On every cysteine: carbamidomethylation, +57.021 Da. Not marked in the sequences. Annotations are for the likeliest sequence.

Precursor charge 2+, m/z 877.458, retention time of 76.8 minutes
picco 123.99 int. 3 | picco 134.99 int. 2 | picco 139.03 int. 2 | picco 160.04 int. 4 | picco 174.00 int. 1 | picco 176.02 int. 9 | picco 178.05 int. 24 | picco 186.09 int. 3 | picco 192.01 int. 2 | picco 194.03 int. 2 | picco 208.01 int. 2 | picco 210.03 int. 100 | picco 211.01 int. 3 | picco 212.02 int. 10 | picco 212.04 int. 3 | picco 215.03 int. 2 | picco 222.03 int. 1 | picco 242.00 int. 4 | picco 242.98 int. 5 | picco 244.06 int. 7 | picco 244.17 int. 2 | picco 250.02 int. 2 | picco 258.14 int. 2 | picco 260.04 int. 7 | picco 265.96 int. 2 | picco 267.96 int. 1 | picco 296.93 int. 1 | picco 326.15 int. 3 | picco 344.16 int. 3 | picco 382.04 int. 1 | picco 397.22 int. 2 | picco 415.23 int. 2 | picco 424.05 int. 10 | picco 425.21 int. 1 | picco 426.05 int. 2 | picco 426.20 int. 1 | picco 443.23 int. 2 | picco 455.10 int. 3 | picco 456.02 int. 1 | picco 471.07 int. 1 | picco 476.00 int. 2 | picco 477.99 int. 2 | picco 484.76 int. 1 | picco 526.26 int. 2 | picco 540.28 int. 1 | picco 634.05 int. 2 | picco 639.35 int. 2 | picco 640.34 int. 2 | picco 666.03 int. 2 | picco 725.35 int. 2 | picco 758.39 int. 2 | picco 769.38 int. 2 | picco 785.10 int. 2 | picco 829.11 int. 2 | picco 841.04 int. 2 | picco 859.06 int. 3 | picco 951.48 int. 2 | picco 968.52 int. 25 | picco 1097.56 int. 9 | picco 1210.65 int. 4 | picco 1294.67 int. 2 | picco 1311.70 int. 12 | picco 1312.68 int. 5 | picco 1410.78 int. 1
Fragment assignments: 244.17 is y2, 758.39 is y7, 968.52 is y9, 484.76 is y9++, 1097.56 is y10, 1210.65 is y11, 1311.70 is y12, 1410.78 is y13, 186.09 is b2, 344.16 is b4, 443.23 is b5, 540.28 is y5-NH3, 951.48 is y9-NH3, 1294.67 is y12-NH3, 326.15 is b4-H2O, 425.21 is b5-H2O, 426.20 is b5-NH3, 526.26 is b6-H2O, 639.35 is b7-H2O, 640.34 is b7-NH3, 769.38 is b8-NH3, 415.23 is a5, 258.14 is internal TGV
Sequence: ANTGVTLEPINSQNAPK
Estimated confidence: confident, 99%
Modifications: none
Matched intensity: 26%
Backbone bonds with an ion: 8 of 16
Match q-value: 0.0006
Precursor neutral mass: 1752.901 Da

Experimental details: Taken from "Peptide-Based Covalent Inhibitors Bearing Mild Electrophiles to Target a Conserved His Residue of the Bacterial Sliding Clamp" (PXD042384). The analysed material came from Escherichia coli. Digestion of the proteins employed trypsin. For these measurements the instrument was Q Exactive.